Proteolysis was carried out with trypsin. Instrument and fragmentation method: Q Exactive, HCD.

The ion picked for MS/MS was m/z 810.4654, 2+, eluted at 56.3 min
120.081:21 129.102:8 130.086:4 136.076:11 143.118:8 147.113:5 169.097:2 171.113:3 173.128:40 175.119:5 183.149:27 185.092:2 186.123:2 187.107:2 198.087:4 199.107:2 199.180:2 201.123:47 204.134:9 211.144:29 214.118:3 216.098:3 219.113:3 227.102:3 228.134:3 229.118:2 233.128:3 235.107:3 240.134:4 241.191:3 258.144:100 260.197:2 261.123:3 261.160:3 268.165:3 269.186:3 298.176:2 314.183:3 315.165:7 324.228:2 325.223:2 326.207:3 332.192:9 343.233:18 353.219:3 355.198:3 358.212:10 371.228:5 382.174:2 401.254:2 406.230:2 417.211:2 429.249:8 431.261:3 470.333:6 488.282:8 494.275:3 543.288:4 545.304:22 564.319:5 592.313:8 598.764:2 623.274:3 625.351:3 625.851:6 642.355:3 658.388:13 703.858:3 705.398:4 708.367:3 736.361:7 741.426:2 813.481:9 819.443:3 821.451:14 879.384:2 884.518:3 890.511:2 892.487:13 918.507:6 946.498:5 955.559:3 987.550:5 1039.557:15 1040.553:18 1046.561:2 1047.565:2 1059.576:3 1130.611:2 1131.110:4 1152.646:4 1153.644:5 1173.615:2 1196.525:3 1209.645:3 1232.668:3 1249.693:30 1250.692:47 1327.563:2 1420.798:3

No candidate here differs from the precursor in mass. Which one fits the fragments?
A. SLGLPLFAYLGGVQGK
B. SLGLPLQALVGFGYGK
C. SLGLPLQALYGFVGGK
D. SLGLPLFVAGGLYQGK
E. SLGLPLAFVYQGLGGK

A. Tally of matched b and y ions: 16 for A, 9 for B, 11 for C, 12 for D and 12 for E.

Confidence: 0.99
Labelled peaks: Imm-F 120.081; y1-H2O+ 129.102; y1-NH3+ 130.086; Imm-Y 136.076; internal-LG-CO 143.118; y1+ 147.113; internal-LG 171.113; a2+ 173.128; internal-LP-CO 183.149; y2-H2O+ 186.123; y2-NH3+ 187.107; b2+ 201.123; y2+ 204.134; internal-LP 211.144; internal-GGV 214.118; internal-FA 219.113; internal-VQ 228.134; internal-AY 235.107; b3-H2O+ 240.134; b3+ 258.144; internal-LF 261.160; internal-GLP 268.165; y3-H2O+ 314.183; y3-NH3+ 315.165; internal-LPL 324.228; y3+ 332.192; a4+ 343.233; b4-H2O+ 353.219; internal-PLF 358.212; b4+ 371.228; internal-FAY 382.174; internal-PLFA 429.249; y4+ 431.261; y5+ 488.282; y6+ 545.304; internal-PLFAY 592.313; y12++ 625.351; y7+ 658.388; internal-PLFAYL 705.398; y8+ 821.451; y9+ 892.487; y10+ 1039.557; y10+ isotope 1040.553; y11+ 1152.646; y11+ isotope 1153.644; y12-NH3+ 1232.668; y12+ 1249.693